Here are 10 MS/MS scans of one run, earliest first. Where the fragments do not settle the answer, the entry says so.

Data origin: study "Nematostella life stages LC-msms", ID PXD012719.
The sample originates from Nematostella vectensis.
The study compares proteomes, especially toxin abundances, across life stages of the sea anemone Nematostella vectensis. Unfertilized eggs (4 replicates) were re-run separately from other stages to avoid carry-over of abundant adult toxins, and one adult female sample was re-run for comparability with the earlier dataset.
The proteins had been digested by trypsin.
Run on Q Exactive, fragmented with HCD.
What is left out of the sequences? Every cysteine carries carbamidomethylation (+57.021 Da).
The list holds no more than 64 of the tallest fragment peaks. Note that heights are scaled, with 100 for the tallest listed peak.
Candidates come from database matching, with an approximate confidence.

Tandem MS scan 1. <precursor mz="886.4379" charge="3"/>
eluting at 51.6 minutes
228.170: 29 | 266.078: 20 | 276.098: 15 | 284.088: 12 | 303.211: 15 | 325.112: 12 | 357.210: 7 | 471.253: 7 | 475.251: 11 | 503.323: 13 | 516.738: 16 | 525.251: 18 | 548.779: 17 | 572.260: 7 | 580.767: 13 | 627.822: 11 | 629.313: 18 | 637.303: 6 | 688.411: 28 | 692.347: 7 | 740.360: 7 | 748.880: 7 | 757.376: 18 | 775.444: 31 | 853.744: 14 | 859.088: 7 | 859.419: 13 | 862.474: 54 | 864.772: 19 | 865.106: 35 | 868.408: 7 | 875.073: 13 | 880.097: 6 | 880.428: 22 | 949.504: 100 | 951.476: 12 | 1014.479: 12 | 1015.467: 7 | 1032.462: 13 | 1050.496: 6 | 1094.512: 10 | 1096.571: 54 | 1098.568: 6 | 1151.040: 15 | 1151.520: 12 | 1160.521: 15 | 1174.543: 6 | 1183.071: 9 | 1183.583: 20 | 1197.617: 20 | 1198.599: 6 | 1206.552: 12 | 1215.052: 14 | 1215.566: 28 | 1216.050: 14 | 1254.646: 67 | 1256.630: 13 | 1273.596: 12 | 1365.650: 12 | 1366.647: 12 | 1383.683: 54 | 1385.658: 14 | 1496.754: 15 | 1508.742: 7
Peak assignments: y2 at 303.211 | y4 at 503.323 | y11 at 1198.599 | y19^2 at 1050.496 | y21^2 at 1151.040 | y22^2 at 1215.566 | b2 at 228.170 | b3 at 357.210 | b4 at 471.253 | b6 at 629.313 | b7 at 757.376 | b9 at 1032.462 | b9^2 at 516.738 | b10 at 1160.521 | b10^2 at 580.767 | b11 at 1273.596 | b11^2 at 637.303 | y13-18 at 1366.647 | y22-18^2 at 1206.552 | b7-17 at 740.360 | b8-17 at 868.408 | b9-18 at 1014.479 | b10-17^2 at 572.260 | p-18^3 at 880.428
Assignment: VKENSAQQM[Oxidation]QIEGTFSSSGETVKR
P(correct): 0.40

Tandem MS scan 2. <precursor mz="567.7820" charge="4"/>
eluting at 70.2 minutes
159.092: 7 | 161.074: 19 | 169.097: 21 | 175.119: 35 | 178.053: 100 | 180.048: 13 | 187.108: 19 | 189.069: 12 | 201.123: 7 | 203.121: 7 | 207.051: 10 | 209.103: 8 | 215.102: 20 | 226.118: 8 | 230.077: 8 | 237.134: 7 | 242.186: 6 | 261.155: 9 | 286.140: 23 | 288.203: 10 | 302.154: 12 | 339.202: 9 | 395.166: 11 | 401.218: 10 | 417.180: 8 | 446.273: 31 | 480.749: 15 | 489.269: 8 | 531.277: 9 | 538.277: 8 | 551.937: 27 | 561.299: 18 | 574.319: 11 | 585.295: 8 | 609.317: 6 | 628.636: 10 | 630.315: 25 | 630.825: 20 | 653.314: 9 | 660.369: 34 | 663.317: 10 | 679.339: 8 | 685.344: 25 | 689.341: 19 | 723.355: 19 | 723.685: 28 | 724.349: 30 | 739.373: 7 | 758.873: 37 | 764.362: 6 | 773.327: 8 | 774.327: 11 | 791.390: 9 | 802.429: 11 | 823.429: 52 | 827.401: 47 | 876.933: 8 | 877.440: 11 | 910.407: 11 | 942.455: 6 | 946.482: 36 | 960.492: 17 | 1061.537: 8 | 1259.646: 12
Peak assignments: y1 at 175.119 | y4 at 446.273 | y5 at 561.299 | y6 at 660.369 | y8 at 960.492 | y8^2 at 480.749 | y9 at 1061.537 | y9^2 at 531.277 | y11 at 1259.646 | y11^2 at 630.315 | y14^2 at 758.873 | y15^2 at 827.401 | y15^3 at 551.937 | y16^2 at 876.933 | y17^2 at 942.455 | y17^3 at 628.636 | y19^3 at 685.344 | y20^3 at 723.685 | b2 at 215.102 | a2 at 187.108 | internal HA at 209.103 | internal VH at 237.134 | internal DGL at 286.140 | internal GLM at 302.154 | internal HAGE at 395.166 | internal DGLM at 417.180 | y16^2+i at 877.440
Assignment: VDGLMVHAGEPTTHYVDTAVR
P(correct): 0.99
Modifications: none
Mass error: -0.7 ppm
Source protein: 40S ribosomal protein S3 (NEMVEDRAFT_v1g158071, A7RFX1)
Termini: one end was not made by the enzyme

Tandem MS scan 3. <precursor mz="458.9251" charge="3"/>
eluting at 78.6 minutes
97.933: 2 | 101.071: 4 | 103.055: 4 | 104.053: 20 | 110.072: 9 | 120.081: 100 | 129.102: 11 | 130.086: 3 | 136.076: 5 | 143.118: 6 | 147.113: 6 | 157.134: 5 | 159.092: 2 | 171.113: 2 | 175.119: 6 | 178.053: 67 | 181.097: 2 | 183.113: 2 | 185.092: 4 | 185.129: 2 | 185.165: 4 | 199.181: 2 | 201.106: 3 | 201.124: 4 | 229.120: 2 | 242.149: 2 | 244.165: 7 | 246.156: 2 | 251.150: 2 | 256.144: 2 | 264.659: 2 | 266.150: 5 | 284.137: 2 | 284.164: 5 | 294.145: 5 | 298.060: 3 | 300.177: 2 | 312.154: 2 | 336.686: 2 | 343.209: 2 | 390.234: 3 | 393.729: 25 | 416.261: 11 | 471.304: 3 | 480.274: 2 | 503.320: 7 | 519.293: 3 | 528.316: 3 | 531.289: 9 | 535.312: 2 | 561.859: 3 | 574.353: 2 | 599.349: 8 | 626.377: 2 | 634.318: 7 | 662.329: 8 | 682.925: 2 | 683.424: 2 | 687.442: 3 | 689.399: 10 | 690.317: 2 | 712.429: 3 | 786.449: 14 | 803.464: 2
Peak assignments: y1 at 175.119 | y2 at 246.156 | y4 at 416.261 | y5 at 531.289 | y5^2 at 266.150 | y6 at 662.329 | b5 at 528.316 | b5^2 at 264.659 | b6 at 599.349 | b6^2 at 300.177 | b7 at 712.429 | b2-17 at 183.113 | b3-17 at 284.164 | b5-17^2 at 256.144 | immonium Q at 101.071 | immonium M at 104.053
Assignment: KATVQALMDGLAR as its M+1 isotope
P(correct): 0.99
Modifications: none
Source protein: Uncharacterized protein (NEMVEDRAFT_v1g240796, A7RUK0)

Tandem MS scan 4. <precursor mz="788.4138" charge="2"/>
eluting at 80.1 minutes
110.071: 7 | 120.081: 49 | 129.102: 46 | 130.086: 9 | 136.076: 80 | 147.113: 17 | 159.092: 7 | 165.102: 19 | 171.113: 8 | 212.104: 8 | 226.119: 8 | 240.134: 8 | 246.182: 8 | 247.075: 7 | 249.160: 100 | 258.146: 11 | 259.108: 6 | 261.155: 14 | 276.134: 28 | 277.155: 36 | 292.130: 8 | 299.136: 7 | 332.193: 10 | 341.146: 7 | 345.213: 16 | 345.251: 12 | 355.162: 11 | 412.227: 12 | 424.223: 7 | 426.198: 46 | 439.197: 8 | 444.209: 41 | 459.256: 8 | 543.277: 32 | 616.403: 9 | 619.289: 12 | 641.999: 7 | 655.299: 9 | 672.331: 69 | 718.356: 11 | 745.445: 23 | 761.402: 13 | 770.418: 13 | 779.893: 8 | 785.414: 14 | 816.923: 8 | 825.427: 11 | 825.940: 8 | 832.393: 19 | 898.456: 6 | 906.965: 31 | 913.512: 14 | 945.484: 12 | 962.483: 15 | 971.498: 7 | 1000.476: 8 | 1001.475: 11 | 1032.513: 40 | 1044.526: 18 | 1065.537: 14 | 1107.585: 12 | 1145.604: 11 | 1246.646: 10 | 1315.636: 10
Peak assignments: y1 at 147.113 | y3 at 345.213 | y4 at 459.256 | y5 at 619.289 | y6 at 718.356 | y7 at 832.393 | y8 at 945.484 | y9 at 1032.513 | y10 at 1145.604 | y11 at 1246.646 | b2 at 171.113 | b3 at 258.146 | y1-18 at 129.102 | y1-17 at 130.086 | b3-18 at 240.134
Assignment: LGSATLSLNVCNPTK as its M+1 isotope
P(correct): 0.99
Modifications: only the fixed ones
Source protein: MRH domain-containing protein (NEMVEDRAFT_v1g200061, A7RPB2)

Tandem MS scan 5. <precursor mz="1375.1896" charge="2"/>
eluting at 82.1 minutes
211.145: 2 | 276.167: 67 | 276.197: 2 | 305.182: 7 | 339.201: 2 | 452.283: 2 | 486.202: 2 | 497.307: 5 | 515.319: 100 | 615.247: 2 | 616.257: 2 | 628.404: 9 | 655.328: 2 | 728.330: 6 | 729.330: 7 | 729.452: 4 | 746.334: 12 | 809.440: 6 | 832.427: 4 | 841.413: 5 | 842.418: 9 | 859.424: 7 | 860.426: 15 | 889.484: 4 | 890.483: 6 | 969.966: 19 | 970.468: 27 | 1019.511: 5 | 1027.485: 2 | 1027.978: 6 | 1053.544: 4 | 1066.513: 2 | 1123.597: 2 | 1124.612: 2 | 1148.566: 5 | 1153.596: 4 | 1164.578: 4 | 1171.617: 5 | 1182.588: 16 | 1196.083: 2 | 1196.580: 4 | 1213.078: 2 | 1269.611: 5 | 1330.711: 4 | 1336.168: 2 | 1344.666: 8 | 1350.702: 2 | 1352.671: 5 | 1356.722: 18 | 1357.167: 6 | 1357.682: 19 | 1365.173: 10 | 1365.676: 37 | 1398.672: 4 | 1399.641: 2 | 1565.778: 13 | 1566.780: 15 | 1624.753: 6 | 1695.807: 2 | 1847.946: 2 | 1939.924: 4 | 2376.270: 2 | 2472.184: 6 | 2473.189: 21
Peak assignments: y2 at 276.167 | y9 at 1053.544 | y10 at 1182.588 | y12 at 1398.672 | y14 at 1624.753 | y17^2 at 969.966 | y18^2 at 1027.485 | b2 at 211.145 | b4 at 452.283 | b7 at 809.440 | b10 at 1123.597 | b14 at 1565.778 | b22 at 2472.184 | y10-18 at 1164.578 | p-18^2 at 1365.173 | p-17^2 at 1365.676 | internal PLQ at 339.201 | y17^2+i at 970.468 | y18^2+i at 1027.978 | b14+i at 1566.780 | b22+i at 2473.189
Assignment: LPLQIEDASRPETDELAHVNQDTR as its M+2 isotope
P(correct): 0.90
Modifications: none
Source protein: Aspartate--tRNA ligase, cytoplasmic (NEMVEDRAFT_v1g205625, A7S265)

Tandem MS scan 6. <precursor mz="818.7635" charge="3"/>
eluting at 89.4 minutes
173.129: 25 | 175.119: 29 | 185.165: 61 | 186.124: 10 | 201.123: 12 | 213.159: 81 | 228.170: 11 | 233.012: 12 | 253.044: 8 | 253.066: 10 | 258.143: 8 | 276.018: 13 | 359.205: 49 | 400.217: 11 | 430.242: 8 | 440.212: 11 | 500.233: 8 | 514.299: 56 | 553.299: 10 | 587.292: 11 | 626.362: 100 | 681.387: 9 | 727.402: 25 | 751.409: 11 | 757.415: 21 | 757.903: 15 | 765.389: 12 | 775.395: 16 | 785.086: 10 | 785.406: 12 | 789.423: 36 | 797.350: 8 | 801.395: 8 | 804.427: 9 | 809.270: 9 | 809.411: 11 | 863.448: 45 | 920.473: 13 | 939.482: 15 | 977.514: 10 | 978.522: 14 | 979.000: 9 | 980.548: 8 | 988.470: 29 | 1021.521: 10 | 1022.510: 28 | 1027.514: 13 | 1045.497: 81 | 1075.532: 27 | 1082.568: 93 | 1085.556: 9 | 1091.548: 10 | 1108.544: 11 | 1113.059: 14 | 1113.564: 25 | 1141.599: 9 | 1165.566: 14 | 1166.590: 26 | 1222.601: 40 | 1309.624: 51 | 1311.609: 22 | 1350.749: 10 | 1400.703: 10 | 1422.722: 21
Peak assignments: y5 at 514.299 | y9 at 988.470 | y10 at 1045.497 | y11^2 at 587.292 | y13 at 1400.703 | y14^2 at 757.415 | y16^2 at 863.448 | y18^2 at 977.514 | y21^2 at 1113.059 | b2 at 228.170 | b4 at 400.217 | b7 at 727.402 | b9 at 939.482 | b11 at 1166.590 | y20-18^2 at 1075.532 | internal PDIN at 440.212 | internal PDINL at 553.299 | y21^2+i at 1113.564
Assignment: VKGDVDIPDINLKGPDFDGPNVK as its M+2 isotope
P(correct): 0.99
Modifications: none
Source protein: Neuroblast differentiation-associated protein AHNAK-like (NEMVEDRAFT_v1g192832, A7SRT1)

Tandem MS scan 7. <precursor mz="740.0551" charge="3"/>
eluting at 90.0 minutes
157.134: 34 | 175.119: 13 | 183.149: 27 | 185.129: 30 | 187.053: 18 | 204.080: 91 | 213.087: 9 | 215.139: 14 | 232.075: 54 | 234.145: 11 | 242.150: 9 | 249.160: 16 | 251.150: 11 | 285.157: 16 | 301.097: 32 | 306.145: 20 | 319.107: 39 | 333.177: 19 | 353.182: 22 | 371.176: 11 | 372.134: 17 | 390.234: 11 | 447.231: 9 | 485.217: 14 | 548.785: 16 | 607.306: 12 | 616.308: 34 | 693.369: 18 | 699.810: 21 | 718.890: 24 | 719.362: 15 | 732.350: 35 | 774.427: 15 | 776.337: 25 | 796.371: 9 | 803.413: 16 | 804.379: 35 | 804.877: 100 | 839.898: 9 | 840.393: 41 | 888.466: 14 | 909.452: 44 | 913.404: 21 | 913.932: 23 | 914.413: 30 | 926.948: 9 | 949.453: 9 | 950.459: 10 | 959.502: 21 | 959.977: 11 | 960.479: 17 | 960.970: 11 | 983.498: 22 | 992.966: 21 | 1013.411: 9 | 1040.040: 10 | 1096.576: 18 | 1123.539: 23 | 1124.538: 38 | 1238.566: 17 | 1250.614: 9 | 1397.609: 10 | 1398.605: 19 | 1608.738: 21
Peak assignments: y2 at 234.145 | y4 at 390.234 | y11 at 1250.614 | y14^2 at 803.413 | y16^2 at 909.452 | y17^2 at 959.977 | b2 at 185.129 | b18-17^2 at 983.498 | a2 at 157.134 | y17^2+i at 960.479
Assignment: AIITPDLELNECSKEIGVSK as its M+2 isotope
P(correct): 0.90
Modifications: only the fixed ones
Source protein: Cadherin domain-containing protein (NEMVEDRAFT_v1g167342, A7S7D3)

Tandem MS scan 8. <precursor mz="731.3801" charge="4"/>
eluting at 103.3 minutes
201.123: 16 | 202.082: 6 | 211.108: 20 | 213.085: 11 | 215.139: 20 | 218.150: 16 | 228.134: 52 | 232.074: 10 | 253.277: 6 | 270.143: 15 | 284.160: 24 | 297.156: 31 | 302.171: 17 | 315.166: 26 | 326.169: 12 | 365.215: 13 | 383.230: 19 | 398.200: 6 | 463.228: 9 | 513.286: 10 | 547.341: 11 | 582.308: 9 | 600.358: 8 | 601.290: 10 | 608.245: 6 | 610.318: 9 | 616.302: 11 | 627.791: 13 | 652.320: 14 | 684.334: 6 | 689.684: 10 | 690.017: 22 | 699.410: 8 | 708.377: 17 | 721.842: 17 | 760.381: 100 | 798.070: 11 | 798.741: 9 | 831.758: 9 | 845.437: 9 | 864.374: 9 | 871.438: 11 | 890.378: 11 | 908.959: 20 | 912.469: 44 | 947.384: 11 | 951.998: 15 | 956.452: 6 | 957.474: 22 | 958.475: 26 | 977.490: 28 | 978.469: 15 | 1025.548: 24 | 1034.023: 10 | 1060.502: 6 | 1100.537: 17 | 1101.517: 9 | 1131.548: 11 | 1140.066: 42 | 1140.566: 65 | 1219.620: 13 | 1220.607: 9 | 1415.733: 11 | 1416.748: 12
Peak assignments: y5 at 547.341 | y8 at 912.469 | y9 at 1025.548 | y9^2 at 513.286 | y11 at 1219.620 | y11^2 at 610.318 | y13 at 1415.733 | y13^2 at 708.377 | y18^2 at 908.959 | y19^2 at 977.490 | y20^2 at 1034.023 | y20^3 at 689.684 | y22^2 at 1140.066 | y22^3 at 760.381 | y23^3 at 798.070 | y24^3 at 831.758 | b2 at 228.134 | b3 at 315.166 | y22-17^2 at 1131.548 | b2-17 at 211.108 | b3-18 at 297.156 | b18-17^2 at 871.438 | internal SL at 201.123 | internal NS at 202.082 | internal PD at 213.085 | internal LT at 215.139 | internal SLT-18 at 284.160 | internal SLT at 302.171 | internal IPD at 326.169 | internal PDIH at 463.228 | y20^3+i at 690.017 | y22^2+i at 1140.566 | y13+i at 1416.748
Assignment: LNSLTIPDIHGDAGTPVGHISYDLTSVK as its M+2 isotope
P(correct): 0.90
Modifications: none
Source protein: Bactericidal permeability-increasing protein (NEMVEDRAFT_v1g170435, A7SGM5)

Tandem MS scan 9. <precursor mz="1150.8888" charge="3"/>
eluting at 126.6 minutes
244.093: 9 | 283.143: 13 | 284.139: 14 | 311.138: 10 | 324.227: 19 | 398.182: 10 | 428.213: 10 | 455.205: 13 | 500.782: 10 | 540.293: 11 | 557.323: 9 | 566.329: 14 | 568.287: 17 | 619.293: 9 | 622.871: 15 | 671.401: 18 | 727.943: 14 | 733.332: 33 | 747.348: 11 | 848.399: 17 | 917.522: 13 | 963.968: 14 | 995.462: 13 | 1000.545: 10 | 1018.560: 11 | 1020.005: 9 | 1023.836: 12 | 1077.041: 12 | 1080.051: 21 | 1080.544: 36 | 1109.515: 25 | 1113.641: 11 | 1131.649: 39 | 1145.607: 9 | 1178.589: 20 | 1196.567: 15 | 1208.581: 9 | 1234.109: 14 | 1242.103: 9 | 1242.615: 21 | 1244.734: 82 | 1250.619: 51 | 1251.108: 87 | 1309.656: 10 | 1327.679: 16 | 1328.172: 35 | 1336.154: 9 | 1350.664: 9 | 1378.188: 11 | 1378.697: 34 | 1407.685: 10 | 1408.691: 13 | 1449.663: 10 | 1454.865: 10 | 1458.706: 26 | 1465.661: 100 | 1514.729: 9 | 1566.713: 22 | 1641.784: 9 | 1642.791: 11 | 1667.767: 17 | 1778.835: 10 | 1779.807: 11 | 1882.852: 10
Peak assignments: y10 at 1196.567 | y11 at 1309.656 | y20^2 at 1080.051 | y23^2 at 1250.619 | b2 at 311.138 | y23-17^2 at 1242.103 | b27-18^2 at 1465.661 | a2 at 283.143 | y20^2+i at 1080.544 | y23-17^2+i at 1242.615
Assignment: YFAPWN[Deamidated]GIPEDPVTGSAHTVLGSYWSNQLNK as its M+1 isotope
P(correct): 0.50
Lower-ranked matches: YFAPWNGIPEDPVTGSAHTVLGSYWSNQLNK as its M+2 isotope (confidence 0.10)

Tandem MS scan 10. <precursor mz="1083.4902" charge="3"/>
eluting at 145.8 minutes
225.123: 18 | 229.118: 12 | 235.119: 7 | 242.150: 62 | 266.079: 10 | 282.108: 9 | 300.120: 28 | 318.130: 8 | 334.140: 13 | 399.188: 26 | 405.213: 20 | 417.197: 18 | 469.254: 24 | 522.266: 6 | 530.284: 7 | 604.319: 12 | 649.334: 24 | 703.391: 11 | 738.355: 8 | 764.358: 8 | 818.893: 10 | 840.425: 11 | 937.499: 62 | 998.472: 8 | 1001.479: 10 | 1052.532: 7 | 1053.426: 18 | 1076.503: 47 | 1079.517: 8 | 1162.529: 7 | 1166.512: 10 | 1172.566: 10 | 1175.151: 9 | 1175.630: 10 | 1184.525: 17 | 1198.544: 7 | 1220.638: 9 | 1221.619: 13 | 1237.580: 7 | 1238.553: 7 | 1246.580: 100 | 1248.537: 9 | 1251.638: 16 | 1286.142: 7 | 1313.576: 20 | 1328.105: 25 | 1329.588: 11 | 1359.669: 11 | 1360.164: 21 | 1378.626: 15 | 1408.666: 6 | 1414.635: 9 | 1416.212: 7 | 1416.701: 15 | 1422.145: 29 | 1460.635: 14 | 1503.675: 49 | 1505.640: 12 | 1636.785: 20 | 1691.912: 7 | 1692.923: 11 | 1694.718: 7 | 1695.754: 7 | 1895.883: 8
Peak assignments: y5 at 649.334 | y6 at 764.358 | y8 at 1053.426 | y9 at 1166.512 | y10 at 1313.576 | y11 at 1414.635 | y16^2 at 1076.503 | y18^2 at 1162.529 | y20^2 at 1246.580 | y21^2 at 1328.105 | y22^2 at 1378.626 | y23^2 at 1422.145 | y24^2 at 1503.675 | b2 at 242.150 | b3 at 405.213 | b2-17 at 225.123 | internal DL at 229.118
Assignment: LQYSTYPAGDTRFFWTFLCEDLTMER as its M+1 isotope
P(correct): 0.90
Modifications: only the fixed ones
Source protein: Uncharacterized protein (NEMVEDRAFT_v1g243058, A7S5T2)